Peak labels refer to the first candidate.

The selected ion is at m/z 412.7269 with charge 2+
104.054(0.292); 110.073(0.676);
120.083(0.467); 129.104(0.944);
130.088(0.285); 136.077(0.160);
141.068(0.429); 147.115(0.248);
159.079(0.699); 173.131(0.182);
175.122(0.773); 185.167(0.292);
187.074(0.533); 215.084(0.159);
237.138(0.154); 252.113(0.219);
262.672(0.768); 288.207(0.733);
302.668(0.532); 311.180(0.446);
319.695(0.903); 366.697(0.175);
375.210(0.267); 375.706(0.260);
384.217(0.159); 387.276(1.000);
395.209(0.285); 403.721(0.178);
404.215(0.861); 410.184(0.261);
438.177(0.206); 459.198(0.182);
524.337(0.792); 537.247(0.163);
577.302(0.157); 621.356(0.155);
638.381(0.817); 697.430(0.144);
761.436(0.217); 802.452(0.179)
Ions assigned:
175.122	y1 +R
288.207	y2 +L
387.276	y3 +V
524.337	y4 +H
262.672	y4^2+
638.381	y5 +N
319.695	y5^2+
384.217	y6^2+ +E
187.074	b2 +GE
438.177	b4 +NH
537.247	b5 +V
621.356	y5-NH3
311.180	y5-NH3^2+
375.210	y6-H2O^2+
375.706	y6-NH3^2+
159.079	a2
410.184	a4
403.721	p-H2O^2+
404.215	p-NH3^2+
237.138	internal HV
252.113	internal NH
110.073	imm. H
ID: GENHVLR
Probability: 99%
Other possibilities: n/a
Modified residues: none
Elemental formula: C34H57N13O11
Cleavages seen: 6 of 6
Precursor neutral mass: 823.439 Da
Cleavage: one end was not made by the enzyme

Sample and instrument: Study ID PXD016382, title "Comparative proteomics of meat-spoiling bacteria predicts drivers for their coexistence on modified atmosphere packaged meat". Sample conditions: material: bacterial cells; medium: meat simulation medium; time: exponential growth phase. Proteins were proteolysed with trypsin. Spectra from Q Exactive HF-X, fragmentation method HCD.